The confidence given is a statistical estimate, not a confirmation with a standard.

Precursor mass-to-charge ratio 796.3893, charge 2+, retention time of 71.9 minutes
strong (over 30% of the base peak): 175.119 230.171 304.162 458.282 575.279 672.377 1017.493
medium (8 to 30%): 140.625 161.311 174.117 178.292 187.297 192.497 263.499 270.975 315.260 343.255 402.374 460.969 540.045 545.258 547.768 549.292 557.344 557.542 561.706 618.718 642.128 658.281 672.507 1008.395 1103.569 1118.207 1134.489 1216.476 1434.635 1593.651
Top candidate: [+229.1629]-IDVDTEDVGDER
Assignment confidence: firm, 99%
Could also be: nothing close
Modifications: a TMT 6/10/11-plex tag on the N-terminus | Theoretical neutral mass: 1590.7576 Da | Intensity explained: 58% | Bonds covered: 6 of 11 | From protein: Tudor and KH domain-containing protein (Tdrkh, Q80VL1) | Organism: Mus musculus | Stretches of unproven order: V3-D4, T5-D7, V8-D10
Assigned peaks: 304.162 y2; 230.171 tag ion; 575.279 y5; 458.282 b2; 672.377 b4; 175.119 y1; 1017.493 b7; 315.260 a1; 1134.489 y10; 343.255 b1

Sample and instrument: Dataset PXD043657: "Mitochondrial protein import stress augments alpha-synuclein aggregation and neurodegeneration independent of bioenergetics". Sample from Mus musculus. Sample details: material: spinal cord, Triton X-100 insoluble fraction; extract: 0.5% Triton X-100 insoluble fraction. Proteins were cut into peptides with trypsin. The instrument was Orbitrap Fusion Lumos.